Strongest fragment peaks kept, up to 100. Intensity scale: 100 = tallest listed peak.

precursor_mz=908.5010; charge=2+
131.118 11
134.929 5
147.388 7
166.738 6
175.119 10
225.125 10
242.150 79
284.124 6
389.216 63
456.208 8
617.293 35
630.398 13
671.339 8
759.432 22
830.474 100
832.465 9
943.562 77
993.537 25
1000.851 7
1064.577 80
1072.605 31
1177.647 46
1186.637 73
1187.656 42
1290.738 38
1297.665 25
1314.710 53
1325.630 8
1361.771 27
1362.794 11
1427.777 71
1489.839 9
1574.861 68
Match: IQFLQNEIAELQTIR (prob. 99%)
Molecular formula: C81H134N22O25; Error: -0.9 ppm; Explained intensity: 64%; Cleavages seen: 11 of 14; Source protein: MICOS complex subunit MIC60 (LOC113494706, A0A7E5VKW5); Protein's organism: Trichoplusia ni; Measured neutral mass: 1814.987 Da
Assigned peaks: 830.474 -> y7 | 242.150 -> b2 | 943.562 -> y8 | 1186.637 -> y10 | 1427.777 -> b12 | 1574.861 -> y13 | 389.216 -> b3 | 1314.710 -> y11 | 1072.605 -> y9 | 1297.665 -> y11-NH3 | 759.432 -> y6 | 630.398 -> y5 | 225.125 -> b2-NH3 | 175.119 -> y1

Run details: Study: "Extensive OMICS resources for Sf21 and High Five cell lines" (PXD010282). Organisms in this study: Spodoptera frugiperda and Trichoplusia ni. The sample: strain: High Five; material: cells; extract: tryptic peptides, high pH reversed-phase prefractionated; method: MaxQuant Andromeda peak list, HCD FTMS. enzyme=trypsin. Charge deconvolution was applied to those fragments whose charge was readable.